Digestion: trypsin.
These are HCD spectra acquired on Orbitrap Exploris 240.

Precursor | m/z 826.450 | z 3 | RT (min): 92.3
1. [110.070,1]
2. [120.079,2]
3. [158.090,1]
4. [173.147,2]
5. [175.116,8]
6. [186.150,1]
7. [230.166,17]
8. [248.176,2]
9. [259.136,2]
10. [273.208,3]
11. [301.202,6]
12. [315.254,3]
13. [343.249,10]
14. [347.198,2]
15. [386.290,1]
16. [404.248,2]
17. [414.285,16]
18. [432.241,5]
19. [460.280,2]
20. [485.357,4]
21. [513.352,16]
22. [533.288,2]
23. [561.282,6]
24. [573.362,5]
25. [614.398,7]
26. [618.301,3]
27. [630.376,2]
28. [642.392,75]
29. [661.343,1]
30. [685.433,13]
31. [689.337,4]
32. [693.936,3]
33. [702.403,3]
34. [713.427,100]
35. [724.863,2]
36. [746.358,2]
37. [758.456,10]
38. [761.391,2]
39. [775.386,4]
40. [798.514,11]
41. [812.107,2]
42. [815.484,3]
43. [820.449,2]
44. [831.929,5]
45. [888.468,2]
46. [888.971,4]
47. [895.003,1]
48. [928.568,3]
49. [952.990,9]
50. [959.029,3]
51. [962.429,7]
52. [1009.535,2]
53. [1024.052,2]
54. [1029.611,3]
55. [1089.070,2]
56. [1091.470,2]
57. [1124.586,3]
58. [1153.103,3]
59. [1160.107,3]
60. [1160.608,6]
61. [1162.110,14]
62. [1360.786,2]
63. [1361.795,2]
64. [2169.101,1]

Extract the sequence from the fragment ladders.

In neutral form, the 3+ precursor at m/z 826.450 has a mass of 2476.328 Da.

y ions: C-terminus first, starting mass water plus a proton (19.018):
y1 175.116: +156.098 = R
y3 347.198: +172.082 = maybe A + T; order not shown
y4 460.280: +113.082 = L/I
y5 573.362: +113.082 = L/I
y6 702.403: +129.041 = E
y7 815.484: +113.081 = L/I
y8 928.568: +113.084 = L/I
y9 1029.611: +101.043 = T
What is left from the last y ion to MH+: 1447.72 = a stretch of undetermined residues

b series | from N-terminus | start H+ (1.007):
b1 301.202: +300.195 = A with the terminal +229.16
b2 432.241: +131.039 = M
b3 561.282: +129.041 = E
b4 618.301: +57.019 = G
b5 689.337: +71.036 = A
b6 746.358: +57.021 = G
b8 962.429: +216.071 = maybe D + T, or E + S; order not shown
b9 1091.470: +129.041 = E

Given the precursor mass, the b ion at 1091.470 and the y ion at 1029.611 break bonds that are 357.26 apart: K(+229.16)

Putting the steps together: [TMT6plex]-AMEGAG(216.071 Da)EK[TMT6plex]TLLELL(172.082 Da)R. This is not a full sequence. L is written for L/I.

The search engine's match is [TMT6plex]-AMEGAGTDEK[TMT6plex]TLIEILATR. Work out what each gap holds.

TD accounts for the 216.071 gap (calc. 216.075).
AT accounts for the 172.082 gap (calc. 172.085).
The peptide's calculated mass is 2476.361 Da.

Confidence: confident, 99%
Interpreted peaks: 175.12 = y1, 347.20 = y3, 460.28 = y4, 573.36 = y5, 702.40 = y6, 815.48 = y7, 928.57 = y8, 1029.61 = y9, 693.94 = y10(2+), 758.46 = y11(2+), 895.00 = y14(2+), 959.03 = y16(2+), 1089.07 = y18(2+), 301.20 = b1, 432.24 = b2, 561.28 = b3, 618.30 = b4, 689.34 = b5, 746.36 = b6, 962.43 = b8, 1091.47 = b9, 724.86 = b10(2+), 775.39 = b11(2+), 831.93 = b12(2+), 888.47 = b13(2+), 952.99 = b14(2+), 1009.54 = b15(2+), 158.09 = y1-17, 259.14 = y2-17, 273.21 = a1, 404.25 = a2, 533.29 = a3, 661.34 = a5, 820.45 = precursor-18(3+), 230.17 = tag ion, 888.97 = b13(2+) 13C